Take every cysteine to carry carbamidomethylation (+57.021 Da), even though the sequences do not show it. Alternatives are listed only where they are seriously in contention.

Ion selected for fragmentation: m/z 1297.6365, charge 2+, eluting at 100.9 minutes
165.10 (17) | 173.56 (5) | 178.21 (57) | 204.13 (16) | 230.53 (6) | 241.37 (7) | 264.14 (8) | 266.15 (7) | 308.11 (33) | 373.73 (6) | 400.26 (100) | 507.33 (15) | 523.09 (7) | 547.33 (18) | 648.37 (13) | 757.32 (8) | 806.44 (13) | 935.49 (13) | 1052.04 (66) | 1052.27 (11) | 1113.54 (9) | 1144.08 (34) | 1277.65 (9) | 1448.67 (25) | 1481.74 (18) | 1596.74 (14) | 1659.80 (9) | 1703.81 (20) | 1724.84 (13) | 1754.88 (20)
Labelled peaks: 204.13: y2 +GK, 400.26: y4 +PV, 547.33: y5 +F, 648.37: y6 +T, 806.44: y8 +GT, 935.49: y9 +E, 1277.65: y12 +VQD, 1481.74: y14 +GF, 1596.74: y15 +D, 1724.84: y16 +K, 1052.04: y20^2, 1144.08: y22^2 +PS, 308.11: b2 +FC, 757.32: b7, 1113.54: b10 +LKD, 1659.80: b15, 507.33: internal-PPALK
Putative IDs:
1. FCPSPPALKDGFVQDEGTTFPVGK (prob. 99%)
Mods: only the fixed ones | Monoisotopic mass: 2593.2523 Da | Share of listed intensity explained: 67% | Bond coverage: 13 of 23 | Measured neutral mass: 2593.258 Da | Order taken from the database: F1-C2, P3-S4, P5-A7, G11-F12, V13-D15, G17-T18, P21-V22, G23-K24

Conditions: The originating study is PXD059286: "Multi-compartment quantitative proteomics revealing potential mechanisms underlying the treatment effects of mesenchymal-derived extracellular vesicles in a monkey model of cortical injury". Taxon: Macaca mulatta. Sample details: material: depleted plasma; health: cortical injury of primary motor cortex; time: 14 days after injury (before second infusion). The enzyme used for digestion was trypsin. For these measurements the instrument was Orbitrap Fusion Lumos and fragmentation was done by HCD.